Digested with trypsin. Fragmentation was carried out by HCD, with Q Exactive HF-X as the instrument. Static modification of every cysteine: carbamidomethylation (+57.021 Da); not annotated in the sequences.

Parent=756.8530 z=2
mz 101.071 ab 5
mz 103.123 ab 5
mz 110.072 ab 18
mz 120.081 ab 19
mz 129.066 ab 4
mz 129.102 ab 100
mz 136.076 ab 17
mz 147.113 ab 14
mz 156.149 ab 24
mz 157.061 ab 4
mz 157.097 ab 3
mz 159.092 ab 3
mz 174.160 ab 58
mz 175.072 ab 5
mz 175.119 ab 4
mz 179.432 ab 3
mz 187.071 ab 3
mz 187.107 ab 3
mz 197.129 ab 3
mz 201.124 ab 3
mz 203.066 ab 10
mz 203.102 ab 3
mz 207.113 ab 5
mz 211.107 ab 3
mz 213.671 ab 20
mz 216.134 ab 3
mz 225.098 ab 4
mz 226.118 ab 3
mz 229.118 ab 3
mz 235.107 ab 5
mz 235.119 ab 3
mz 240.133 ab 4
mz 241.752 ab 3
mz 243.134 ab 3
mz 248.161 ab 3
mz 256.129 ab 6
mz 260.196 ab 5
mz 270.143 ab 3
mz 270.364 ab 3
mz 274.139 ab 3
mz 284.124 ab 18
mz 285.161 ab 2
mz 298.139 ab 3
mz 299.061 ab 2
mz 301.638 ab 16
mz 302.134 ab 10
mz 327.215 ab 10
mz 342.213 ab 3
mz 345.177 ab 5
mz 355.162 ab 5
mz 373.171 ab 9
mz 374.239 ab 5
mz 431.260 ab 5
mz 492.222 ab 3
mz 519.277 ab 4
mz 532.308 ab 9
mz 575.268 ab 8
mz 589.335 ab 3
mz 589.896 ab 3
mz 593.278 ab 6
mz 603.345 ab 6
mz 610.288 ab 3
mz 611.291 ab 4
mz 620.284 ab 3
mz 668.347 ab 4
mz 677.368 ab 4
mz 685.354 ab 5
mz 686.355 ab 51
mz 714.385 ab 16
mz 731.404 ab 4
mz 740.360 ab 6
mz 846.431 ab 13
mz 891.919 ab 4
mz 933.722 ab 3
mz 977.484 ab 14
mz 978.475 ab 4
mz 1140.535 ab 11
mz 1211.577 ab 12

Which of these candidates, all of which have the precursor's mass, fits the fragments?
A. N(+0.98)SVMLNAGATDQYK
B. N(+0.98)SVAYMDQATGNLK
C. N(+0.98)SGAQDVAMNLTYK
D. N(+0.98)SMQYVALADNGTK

N(+0.98)SVAYMDQATGNLK, choice B. b and y ion matches: 4 for A, 13 for B, 2 for C and 3 for D.

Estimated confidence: confident
Identified fragments:
101.071  immonium Q
129.102  y1-H2O
136.076  immonium Y
147.113  y1
175.072  a2
203.066  b2
260.196  y2
274.139  a3
284.124  b3-H2O
302.134  b3
345.177  a4
355.162  b4-H2O
373.171  b4
374.239  y3
431.260  y4
532.308  y5
603.345  y6
731.404  y7
846.431  y8
1140.535  y10
1211.577  y11